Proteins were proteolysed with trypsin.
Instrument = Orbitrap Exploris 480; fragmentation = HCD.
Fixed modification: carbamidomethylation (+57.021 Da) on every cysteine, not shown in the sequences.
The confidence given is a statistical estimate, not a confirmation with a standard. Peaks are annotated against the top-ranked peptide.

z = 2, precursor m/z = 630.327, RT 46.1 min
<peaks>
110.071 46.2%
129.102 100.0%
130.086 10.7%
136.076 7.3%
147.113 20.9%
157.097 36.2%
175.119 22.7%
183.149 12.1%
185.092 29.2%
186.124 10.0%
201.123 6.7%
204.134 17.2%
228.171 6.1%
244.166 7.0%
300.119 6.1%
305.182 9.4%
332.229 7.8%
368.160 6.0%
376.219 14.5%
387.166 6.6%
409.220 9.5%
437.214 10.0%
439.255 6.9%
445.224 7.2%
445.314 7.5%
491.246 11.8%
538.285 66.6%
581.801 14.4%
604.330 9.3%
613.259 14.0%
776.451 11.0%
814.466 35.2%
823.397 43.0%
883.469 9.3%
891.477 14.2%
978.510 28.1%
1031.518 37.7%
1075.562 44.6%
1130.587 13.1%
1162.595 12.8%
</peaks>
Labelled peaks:
y1 +K 147.113
y3 +GK 332.229
y4 +I 445.314
y7 +TTE 776.451
y8 +D 891.477
y9 +S 978.510
y10 +P 1075.562
y10++ 538.285
y11 +S 1162.595
y11++ 581.801
b2 +PS 185.092
y1-H2O 129.102
y1-NH3 130.086
a2 157.097
int PSD 300.119
Suggested sequence: PSPSDTTEIGKK (confident, 98%)
Modified residues: none | Elemental formula: C53H90N14O21 | Monoisotopic mass: 1258.6405 Da | Backbone bonds with an ion: 8 of 11 | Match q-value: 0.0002 | Measured neutral mass: 1258.639 Da | Specificity: one end was not made by the enzyme